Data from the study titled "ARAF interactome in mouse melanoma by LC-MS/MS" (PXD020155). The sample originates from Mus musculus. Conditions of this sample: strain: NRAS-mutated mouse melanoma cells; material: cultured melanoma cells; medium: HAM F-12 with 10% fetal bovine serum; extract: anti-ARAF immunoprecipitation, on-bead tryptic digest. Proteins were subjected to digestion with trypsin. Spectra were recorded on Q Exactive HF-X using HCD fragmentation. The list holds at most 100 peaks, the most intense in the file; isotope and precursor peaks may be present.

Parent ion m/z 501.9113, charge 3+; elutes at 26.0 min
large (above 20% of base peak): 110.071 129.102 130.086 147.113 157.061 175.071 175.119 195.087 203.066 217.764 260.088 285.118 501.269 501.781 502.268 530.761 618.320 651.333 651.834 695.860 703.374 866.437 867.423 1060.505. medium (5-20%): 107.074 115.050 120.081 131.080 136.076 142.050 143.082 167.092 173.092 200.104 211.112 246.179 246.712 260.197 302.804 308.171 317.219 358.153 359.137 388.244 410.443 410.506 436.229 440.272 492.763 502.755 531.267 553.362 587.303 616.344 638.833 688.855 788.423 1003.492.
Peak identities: 110.071 = immonium H | 115.050 = internal GG | 129.102 = y1-H2O | 130.086 = y1-NH3 | 136.076 = immonium Y | 147.113 = y1 | 167.092 = internal GH-CO | 175.071 = a2 | 195.087 = internal GH | 200.104 = internal QA | 203.066 = b2 | 246.179 = y2 | 260.088 = b3 | 308.171 = internal IGH | 317.219 = y3 | 358.153 = internal GHY | 530.761 = y11(2+) | 531.267 = y11(2+) isotope | 587.303 = y12(2+) | 616.344 = y7 | 651.333 = y14(2+) | 651.834 = y14(2+) isotope | 703.374 = y8 | 866.437 = y9 | 1003.492 = y10 | 1060.505 = y11
Peptide matches:
* SDGAIGHYSGGGQAVK	very high
Modified residues: none; Theoretical neutral mass: 1502.7114 Da; Error: +0.5 ppm; Share of listed intensity explained: 54%; Cleavages seen: 11 of 15; From protein: Methylated-DNA--protein-cysteine methyltransferase (Mgmt, P26187); Residues: 155-170; Order not shown by the fragments: S1-D2, G10-Q13